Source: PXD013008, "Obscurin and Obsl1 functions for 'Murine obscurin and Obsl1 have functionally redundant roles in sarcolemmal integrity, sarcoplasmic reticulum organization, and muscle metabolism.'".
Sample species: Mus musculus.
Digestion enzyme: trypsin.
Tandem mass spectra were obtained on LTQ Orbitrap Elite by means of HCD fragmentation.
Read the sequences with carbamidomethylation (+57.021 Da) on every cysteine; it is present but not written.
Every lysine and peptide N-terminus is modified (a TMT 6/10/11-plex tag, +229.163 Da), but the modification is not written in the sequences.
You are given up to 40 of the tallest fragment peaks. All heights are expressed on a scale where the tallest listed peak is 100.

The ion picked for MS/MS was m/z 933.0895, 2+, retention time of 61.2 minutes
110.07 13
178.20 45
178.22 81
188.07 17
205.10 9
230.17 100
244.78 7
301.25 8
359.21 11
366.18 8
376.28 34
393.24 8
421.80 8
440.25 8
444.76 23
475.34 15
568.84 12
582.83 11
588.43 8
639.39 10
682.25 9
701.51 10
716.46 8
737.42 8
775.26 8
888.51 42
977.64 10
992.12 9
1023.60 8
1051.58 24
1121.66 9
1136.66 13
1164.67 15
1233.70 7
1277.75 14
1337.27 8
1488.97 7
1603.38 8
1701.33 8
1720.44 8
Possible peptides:
- EKGDYILIVK, 0.99
Modified residues: only the fixed ones; Chemical formula: C79[13C]12H152N15[15N]3O22; Matched intensity: 46%; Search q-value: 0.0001; From protein: Filamin-C (Flnc, Q8VHX6); Protein positions: 2701-2710; Taxon: Mus musculus; Order not shown by the fragments: G3-D4
Annotation:
y1+ +K	376.28
y2+ +V	475.34
y3+ +I	588.43
y4+ +L	701.51
b1+ +E	359.21
b2+ +K	716.46
b4+ +GD	888.51
b5+ +Y	1051.58
b6+ +I	1164.67
b6++	582.83
b7+ +L	1277.75
b7++	639.39
y9-H2O+	1488.97
cleaved tag	230.17